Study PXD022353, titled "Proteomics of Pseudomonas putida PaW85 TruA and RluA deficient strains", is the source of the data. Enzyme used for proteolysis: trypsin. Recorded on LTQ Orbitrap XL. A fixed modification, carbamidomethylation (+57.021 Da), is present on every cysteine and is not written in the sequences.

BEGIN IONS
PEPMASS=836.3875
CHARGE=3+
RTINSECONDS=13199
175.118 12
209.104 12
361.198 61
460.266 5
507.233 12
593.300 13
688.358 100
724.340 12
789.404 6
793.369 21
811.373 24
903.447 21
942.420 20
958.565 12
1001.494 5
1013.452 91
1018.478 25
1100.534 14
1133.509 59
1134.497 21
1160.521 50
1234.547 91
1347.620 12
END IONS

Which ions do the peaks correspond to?
175.118 [y1]; 361.198 [y2]; 460.266 [y3]; 688.358 [y5]; 789.404 [y6]; 903.447 [y7]; 1018.478 [y8]; 1133.509 [y9]; 1234.547 [y10]; 1347.620 [y11]; 209.104 [b2]; 593.300 [b6]; 724.340 [b7]; 811.373 [b8]; 942.420 [b9]; 1013.452 [b10]; 507.233 [b10²⁺]; 1160.521 [b11]; 793.369 [b8-H2O]

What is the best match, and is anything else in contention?
AHGVEVMSMAFLTDDNTPMVWR 99%

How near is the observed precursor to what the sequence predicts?
m/z (calc) = 836.3887; error = -1.5 ppm.

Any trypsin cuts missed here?
The peptide contains none.

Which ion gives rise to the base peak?
The peak at m/z 688.358 is assigned to y5, which represents the last 5 residues (PMVWR), charge 1+.

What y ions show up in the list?
y1, y2, y3, y5, y6, y7, y8, y9, y10 and y11.